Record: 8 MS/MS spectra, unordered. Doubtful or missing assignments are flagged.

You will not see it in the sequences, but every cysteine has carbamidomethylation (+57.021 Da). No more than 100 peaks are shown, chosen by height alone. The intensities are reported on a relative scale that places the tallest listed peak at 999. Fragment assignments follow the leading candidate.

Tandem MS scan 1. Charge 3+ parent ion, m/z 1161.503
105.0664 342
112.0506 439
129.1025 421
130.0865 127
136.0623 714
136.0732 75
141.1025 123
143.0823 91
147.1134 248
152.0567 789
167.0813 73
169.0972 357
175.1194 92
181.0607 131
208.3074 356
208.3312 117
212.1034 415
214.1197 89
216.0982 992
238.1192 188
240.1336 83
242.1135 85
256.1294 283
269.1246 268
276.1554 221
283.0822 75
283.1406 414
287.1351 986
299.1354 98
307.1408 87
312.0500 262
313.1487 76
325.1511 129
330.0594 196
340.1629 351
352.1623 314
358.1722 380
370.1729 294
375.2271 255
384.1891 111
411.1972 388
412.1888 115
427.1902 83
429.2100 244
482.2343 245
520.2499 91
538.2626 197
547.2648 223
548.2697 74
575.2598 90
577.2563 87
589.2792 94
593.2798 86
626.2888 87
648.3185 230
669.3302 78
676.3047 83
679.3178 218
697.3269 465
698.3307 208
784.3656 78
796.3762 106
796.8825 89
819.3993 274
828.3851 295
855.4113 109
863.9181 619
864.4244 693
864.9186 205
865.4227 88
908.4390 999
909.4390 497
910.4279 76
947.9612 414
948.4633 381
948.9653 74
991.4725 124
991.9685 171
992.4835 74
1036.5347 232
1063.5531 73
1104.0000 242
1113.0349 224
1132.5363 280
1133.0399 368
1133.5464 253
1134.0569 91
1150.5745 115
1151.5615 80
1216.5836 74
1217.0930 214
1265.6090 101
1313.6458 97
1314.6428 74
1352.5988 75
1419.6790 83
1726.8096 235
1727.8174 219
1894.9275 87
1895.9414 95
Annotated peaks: no assignments
Hits: no reliable match

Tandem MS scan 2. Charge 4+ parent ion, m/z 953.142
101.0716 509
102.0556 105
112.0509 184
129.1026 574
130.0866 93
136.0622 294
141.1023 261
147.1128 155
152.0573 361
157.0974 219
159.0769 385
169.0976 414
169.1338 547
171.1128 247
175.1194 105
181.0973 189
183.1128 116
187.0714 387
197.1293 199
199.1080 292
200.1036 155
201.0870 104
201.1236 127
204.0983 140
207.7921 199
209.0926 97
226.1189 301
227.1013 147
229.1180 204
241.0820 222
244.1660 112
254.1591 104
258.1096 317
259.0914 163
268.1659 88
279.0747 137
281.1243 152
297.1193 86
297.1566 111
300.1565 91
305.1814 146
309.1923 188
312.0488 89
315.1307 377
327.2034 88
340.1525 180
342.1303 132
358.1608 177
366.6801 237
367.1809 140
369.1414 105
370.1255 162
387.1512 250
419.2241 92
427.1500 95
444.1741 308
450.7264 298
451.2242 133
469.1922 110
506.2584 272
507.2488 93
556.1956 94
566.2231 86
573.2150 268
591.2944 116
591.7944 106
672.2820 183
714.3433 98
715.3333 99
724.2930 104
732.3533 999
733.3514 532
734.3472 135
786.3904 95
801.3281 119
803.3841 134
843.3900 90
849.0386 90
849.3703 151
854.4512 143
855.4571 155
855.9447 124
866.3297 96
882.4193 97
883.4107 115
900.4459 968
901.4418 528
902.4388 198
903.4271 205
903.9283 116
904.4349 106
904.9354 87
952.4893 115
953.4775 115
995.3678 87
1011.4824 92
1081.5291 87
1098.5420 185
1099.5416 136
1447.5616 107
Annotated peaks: no assignments
Hits: no peptide assigned

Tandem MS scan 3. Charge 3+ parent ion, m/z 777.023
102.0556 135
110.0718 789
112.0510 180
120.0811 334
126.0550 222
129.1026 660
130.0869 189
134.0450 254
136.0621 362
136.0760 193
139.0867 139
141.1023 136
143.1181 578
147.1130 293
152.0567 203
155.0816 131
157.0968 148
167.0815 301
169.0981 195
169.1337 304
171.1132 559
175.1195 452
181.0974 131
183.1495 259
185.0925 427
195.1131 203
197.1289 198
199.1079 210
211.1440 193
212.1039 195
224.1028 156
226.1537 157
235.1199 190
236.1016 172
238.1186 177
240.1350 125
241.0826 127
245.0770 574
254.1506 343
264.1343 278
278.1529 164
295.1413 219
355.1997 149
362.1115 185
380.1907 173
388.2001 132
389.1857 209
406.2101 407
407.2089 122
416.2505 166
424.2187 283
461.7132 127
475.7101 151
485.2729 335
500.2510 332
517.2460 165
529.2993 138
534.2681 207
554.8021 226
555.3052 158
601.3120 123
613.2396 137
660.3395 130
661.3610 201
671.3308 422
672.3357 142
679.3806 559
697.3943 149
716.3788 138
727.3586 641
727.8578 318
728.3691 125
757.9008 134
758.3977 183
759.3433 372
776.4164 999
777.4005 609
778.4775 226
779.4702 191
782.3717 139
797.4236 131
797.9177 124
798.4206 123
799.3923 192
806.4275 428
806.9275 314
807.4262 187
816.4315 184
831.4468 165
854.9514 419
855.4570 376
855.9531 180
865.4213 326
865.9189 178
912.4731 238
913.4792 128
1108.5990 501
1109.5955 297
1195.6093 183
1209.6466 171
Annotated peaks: no assignments
Hits: not identified

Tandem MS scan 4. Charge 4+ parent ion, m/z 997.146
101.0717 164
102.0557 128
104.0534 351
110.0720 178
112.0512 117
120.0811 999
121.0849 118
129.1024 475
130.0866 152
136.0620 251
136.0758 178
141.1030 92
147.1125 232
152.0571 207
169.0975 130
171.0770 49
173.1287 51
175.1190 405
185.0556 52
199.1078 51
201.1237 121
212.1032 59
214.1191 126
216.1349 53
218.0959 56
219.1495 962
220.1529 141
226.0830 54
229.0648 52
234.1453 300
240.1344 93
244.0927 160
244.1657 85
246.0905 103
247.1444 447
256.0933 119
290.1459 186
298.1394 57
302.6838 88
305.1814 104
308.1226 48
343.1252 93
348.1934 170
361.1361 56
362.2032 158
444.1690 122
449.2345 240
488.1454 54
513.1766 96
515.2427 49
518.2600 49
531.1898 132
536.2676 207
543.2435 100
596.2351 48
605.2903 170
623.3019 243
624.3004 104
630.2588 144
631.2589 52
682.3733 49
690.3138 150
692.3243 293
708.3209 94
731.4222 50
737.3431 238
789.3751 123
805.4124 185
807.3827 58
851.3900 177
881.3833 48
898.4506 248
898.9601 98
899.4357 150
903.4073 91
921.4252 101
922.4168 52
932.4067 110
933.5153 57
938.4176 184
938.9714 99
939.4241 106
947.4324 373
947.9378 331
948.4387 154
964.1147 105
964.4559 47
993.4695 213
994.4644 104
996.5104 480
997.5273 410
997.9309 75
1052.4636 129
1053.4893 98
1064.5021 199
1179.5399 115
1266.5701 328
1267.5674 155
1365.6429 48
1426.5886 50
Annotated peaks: no assignments
Hits: no reliable match

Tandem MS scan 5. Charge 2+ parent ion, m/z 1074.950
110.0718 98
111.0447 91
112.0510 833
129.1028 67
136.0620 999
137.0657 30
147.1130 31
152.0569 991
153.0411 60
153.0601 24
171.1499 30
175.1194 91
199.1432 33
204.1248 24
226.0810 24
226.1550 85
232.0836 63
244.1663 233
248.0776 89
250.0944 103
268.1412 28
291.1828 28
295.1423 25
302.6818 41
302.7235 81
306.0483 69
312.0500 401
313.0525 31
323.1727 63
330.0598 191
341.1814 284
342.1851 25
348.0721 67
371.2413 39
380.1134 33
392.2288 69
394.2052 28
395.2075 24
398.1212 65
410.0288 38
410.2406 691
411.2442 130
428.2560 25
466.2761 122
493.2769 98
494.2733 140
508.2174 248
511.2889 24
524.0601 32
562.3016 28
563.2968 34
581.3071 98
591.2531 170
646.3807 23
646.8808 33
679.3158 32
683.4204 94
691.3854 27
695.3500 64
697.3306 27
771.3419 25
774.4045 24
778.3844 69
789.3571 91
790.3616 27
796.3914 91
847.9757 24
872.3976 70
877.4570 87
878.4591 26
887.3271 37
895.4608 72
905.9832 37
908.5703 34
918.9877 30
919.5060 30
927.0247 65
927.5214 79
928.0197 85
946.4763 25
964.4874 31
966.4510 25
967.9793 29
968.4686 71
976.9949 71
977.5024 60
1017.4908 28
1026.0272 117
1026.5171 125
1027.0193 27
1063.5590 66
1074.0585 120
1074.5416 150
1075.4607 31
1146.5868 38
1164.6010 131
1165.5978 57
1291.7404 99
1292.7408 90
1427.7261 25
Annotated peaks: 147.1130 (y1) | 244.1663 (y2) | 508.2174 (y4) | 887.3271 (y7) | 199.1432 (b2) | 494.2733 (b5) | 581.3071 (b6) | 695.3500 (b7) | 796.3914 (b8) | 895.4608 (b9) | 129.1028 (y1-H2O) | 226.1550 (y2-H2O) | 410.2406 (y4-H3PO4) | 591.2531 (y5-H3PO4) | 789.3571 (y7-H3PO4) | 563.2968 (b6-H2O) | 778.3844 (b8-H2O) | 877.4570 (b9-H2O) | 964.4874 (b10-H3PO4) | 1063.5590 (b11-H3PO4) | 1164.6010 (b12-H3PO4) | 171.1499 (a2) | 466.2761 (a5) | 395.2075 (internal VTGH) | 110.0718 (Imm-H) | 411.2442 (y4-H3PO4 13C) | 790.3616 (y7-H3PO4 13C) | 878.4591 (b9-H2O 13C) | 1165.5978 (b12-H3PO4 13C)
Hits:
* VVTGHSNTVS[+79.9663]VTPTT[+79.9663]PS[+79.9663]PK (65%)
* VVTGHSNTVSVT[+79.9663]PTT[+79.9663]PS[+79.9663]PK (20%)
* VVTGHSNTVS[+79.9663]VTPT[+79.9663]TPS[+79.9663]PK (5%)
The doubt is over which residue is modified.

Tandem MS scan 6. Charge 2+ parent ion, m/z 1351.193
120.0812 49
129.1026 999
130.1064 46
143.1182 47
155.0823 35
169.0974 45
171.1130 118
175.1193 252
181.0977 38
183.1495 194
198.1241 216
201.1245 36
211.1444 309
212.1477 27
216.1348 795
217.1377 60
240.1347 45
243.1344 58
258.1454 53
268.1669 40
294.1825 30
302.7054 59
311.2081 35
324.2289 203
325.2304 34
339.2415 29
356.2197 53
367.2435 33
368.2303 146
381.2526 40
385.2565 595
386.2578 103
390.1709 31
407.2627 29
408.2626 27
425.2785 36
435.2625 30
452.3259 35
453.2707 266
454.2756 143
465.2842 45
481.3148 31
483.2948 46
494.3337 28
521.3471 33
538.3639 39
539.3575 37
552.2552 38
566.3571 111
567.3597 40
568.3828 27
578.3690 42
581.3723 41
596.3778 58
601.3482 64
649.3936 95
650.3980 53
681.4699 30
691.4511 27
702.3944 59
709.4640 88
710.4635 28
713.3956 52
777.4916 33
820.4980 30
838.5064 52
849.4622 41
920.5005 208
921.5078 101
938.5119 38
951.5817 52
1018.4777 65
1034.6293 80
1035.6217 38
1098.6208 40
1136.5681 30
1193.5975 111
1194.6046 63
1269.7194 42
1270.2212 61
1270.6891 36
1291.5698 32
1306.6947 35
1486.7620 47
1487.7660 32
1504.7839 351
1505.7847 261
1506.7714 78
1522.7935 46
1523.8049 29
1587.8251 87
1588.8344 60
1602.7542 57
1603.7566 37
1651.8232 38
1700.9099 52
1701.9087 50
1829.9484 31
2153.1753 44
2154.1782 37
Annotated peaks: 175.1193 (y1) | 385.2565 (y3) | 552.2552 (y4) | 1018.4777 (y8) | 1291.5698 (y11) | 1602.7542 (y14) | 171.1130 (b2) | 258.1454 (b3) | 483.2948 (b5) | 596.3778 (b6) | 709.4640 (b7) | 838.5064 (b8) | 951.5817 (b9) | 1098.6208 (b10) | 367.2435 (y3-H2O) | 601.3482 (y5-H3PO4) | 702.3944 (y6-H3PO4) | 849.4622 (y7-H3PO4) | 920.5005 (y8-H3PO4) | 1136.5681 (y10-H3PO4) | 1193.5975 (y11-H3PO4) | 1504.7839 (y14-H3PO4) | 1651.8232 (y15-H3PO4) | 240.1347 (b3-H2O) | 368.2303 (b4-H2O) | 465.2842 (b5-H2O) | 578.3690 (b6-H2O) | 691.4511 (b7-H2O) | 820.4980 (b8-H2O) | 1034.6293 (b10-CH4SO) | 143.1182 (a2) | 568.3828 (a6) | 681.4699 (a7) | 324.2289 (internal PLL) | 339.2415 (internal KPL) | 356.2197 (internal LLE) | 390.1709 (internal ELM[+15.9949]) | 452.3259 (internal KPLL) | 453.2707 (internal PLLE) | 566.3571 (internal PLLEL) | 713.3956 (internal PLLELM[+15.9949]) | 120.0812 (Imm-F) | 325.2304 (internal PLL 13C) | 386.2578 (y3 13C) | 454.2756 (internal PLLE 13C) | 567.3597 (internal PLLEL 13C) | 710.4635 (b7 13C) | 921.5078 (y8-H3PO4 13C) | 1035.6217 (b10-CH4SO 13C) | 1194.6046 (y11-H3PO4 13C) | 1505.7847 (y14-H3PO4 13C) | 1506.7714 (y14-H3PO4 13C2) | 1603.7566 (y14 13C)
Hits:
* GLSKPLLELM[+15.9949]PTLGTDAFTFS[+79.9663]PIR at M+1 (99%)

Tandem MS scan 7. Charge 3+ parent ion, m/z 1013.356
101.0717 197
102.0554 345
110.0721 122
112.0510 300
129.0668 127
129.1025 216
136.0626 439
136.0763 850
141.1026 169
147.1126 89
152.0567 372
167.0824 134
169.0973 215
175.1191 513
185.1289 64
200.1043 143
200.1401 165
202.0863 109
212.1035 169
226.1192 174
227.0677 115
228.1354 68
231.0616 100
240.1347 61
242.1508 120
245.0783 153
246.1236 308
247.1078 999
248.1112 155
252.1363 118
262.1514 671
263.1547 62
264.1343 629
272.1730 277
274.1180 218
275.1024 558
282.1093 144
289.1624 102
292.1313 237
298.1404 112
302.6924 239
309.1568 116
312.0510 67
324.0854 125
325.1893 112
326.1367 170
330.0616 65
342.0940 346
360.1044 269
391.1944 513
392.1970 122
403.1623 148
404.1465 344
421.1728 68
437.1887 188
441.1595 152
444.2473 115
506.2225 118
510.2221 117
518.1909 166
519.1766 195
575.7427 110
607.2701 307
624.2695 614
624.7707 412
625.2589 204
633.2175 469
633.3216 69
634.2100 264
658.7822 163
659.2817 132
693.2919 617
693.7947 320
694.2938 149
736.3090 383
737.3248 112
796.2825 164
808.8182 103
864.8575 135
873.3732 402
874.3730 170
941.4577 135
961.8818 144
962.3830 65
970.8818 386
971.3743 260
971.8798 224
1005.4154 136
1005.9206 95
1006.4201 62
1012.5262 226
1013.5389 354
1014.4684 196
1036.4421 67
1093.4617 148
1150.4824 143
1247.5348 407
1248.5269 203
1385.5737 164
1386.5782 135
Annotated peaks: no assignments
Hits: no peptide assigned

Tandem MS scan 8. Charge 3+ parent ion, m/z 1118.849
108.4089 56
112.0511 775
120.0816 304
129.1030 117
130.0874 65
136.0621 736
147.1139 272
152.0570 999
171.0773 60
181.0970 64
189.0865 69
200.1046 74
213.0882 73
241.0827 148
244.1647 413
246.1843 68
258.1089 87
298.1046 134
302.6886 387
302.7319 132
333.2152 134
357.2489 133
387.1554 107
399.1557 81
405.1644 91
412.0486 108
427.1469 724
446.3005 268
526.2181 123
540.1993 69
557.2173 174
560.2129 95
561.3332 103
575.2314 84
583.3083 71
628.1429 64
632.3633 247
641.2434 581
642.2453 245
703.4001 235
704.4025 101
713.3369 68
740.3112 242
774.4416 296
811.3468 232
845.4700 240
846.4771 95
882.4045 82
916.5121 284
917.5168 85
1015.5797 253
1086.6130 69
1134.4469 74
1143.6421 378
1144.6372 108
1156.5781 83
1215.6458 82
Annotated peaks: no assignments
Hits: unknown

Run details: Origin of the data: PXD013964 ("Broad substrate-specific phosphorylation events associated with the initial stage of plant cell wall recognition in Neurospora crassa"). The specimen is from Neurospora crassa. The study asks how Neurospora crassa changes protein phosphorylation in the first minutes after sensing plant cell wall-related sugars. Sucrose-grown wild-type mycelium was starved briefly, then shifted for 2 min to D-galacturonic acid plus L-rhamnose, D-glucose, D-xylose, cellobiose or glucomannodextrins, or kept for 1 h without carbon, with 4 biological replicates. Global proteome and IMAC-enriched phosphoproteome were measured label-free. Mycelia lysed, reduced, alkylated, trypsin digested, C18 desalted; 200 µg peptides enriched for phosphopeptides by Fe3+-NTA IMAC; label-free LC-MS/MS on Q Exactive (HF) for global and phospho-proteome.